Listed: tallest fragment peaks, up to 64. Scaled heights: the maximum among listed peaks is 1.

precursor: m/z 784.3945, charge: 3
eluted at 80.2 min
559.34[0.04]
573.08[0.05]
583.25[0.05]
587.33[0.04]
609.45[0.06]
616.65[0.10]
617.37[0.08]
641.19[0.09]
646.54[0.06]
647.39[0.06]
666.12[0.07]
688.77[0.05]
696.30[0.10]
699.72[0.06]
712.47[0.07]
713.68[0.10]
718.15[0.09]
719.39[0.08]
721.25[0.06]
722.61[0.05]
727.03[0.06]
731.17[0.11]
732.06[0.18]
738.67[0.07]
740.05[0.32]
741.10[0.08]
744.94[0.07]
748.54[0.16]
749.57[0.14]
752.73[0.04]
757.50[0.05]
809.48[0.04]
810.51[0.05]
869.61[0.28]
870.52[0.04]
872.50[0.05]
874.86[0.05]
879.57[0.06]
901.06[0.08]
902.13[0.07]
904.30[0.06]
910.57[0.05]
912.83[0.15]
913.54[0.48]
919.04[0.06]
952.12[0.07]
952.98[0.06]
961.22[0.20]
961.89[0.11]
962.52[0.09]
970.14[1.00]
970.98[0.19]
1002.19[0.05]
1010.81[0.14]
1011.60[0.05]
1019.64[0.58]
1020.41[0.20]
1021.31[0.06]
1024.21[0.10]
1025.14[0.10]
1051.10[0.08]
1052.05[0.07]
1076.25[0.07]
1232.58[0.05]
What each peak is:
559.34 y5+
616.65 y10++
641.19 b16+++ or y16-H2O+++
696.30 y6+
740.05 y12++
809.48 y7+
869.61 y14++
910.57 y8+
912.83 y15++
961.22 b16++ or y16-H2O++
970.14 y16++
1019.64 y17++
1076.25 y18++
1232.58 y10+
Ranked matches:
1) EAIVNSC[+57.0215]VFVH[+57.0215]QTLHQANAR (0.75)
Observed mass: 2350.162 Da

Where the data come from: The sample under study is from Homo sapiens. Recorded for this sample: strain: RPE-1; material: cell lysate; extract: GFP nanotrap immunoprecipitation; silac channels: GFP (light), GFP-SNX3 (medium), GFP-SNX12 (heavy). Digestion: trypsin. Peptides were fragmented with CID and the spectra were recorded on LTQ Orbitrap Velos. Low-resolution MS/MS; allow 0.5 m/z on fragment masses.